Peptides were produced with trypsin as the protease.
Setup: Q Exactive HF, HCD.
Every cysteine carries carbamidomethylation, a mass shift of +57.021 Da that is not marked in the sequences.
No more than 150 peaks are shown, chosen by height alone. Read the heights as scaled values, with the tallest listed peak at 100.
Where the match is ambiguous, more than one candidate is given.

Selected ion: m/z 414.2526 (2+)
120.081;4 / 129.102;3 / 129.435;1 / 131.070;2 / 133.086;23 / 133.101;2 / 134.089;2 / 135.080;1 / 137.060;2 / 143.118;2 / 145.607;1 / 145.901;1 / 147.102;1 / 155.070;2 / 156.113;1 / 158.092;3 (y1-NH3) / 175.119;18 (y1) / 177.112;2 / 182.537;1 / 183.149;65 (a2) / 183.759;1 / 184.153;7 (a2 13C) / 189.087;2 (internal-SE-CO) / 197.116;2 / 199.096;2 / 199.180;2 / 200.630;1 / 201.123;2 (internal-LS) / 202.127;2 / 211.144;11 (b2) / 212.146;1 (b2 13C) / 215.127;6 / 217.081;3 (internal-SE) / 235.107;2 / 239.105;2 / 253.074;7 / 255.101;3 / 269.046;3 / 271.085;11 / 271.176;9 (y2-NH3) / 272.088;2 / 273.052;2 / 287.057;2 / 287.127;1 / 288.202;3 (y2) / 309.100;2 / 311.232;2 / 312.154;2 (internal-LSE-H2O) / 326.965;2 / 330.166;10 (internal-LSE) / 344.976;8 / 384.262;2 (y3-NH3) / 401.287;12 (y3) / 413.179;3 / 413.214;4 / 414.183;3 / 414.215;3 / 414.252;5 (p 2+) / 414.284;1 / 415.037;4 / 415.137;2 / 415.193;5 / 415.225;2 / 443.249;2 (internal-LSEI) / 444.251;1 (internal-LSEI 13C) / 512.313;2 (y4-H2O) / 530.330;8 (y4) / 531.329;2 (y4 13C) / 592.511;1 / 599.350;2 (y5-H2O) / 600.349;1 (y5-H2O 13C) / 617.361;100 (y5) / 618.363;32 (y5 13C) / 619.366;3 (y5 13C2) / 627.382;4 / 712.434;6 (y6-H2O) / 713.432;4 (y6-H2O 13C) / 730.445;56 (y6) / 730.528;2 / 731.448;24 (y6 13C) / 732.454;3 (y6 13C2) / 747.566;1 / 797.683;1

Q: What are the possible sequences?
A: PLSEILR
Match confidence: 0.99

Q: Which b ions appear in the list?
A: b2.

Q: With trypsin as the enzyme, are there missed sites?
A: No.

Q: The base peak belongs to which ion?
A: The ion y5 accounts for m/z 617.361: the last 5 residues (SEILR), charge 1+.

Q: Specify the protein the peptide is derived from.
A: Serine/threonine-protein kinase D3 (PRKD3, O94806), residues 461 to 467.